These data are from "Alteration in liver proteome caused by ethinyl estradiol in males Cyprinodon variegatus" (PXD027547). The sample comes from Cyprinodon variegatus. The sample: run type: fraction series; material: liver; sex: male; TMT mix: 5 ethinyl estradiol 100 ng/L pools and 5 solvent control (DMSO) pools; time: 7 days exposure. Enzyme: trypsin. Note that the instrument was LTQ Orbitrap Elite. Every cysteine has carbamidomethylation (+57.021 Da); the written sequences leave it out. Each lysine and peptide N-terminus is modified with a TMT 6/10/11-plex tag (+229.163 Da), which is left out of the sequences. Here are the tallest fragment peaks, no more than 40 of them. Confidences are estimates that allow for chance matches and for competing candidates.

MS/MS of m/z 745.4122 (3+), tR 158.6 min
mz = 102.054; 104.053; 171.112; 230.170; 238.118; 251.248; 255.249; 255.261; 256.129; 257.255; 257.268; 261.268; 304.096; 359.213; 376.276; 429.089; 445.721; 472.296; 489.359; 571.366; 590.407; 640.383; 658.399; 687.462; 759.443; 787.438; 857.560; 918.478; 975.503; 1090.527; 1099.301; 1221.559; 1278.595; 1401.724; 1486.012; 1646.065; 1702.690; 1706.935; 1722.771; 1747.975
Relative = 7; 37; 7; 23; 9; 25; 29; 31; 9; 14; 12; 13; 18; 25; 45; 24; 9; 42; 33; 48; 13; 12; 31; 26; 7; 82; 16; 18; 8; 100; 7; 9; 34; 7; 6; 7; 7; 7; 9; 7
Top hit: EIVSEMGDMGVLGPTIK (0.99)
Elemental formula: C92[13C]8H170N20[15N]2O30S2
Explained intensity: 75%
Backbone bonds with an ion: 15 of 16
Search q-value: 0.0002
From protein: Glutaryl-CoA dehydrogenase, mitochondrial (A0A3Q2DWH7)
Taxon: Cyprinodon variegatus
Measured neutral mass: 2233.215 Da
Order not fixed by the main ion series: L12-G13
Fragment annotation:
376.276,y1 +K
489.359,y2 +I
590.407,y3 +T
687.462,y4 +P
857.560,y6 +LG
359.213,b1 +E
472.296,b2 +I
571.366,b3 +V
658.399,b4 +S
787.438,b5 +E
918.478,b6 +M
975.503,b7 +G
1090.527,b8 +D
1221.559,b9 +M
1278.595,b10 +G
640.383,b4-H2O
759.443,a5
171.112,int. LG
238.118,int. GPT-H2O
256.129,int. GPT
304.096,int. MGD
102.054,immonium E
104.053,immonium M
230.170,intact tag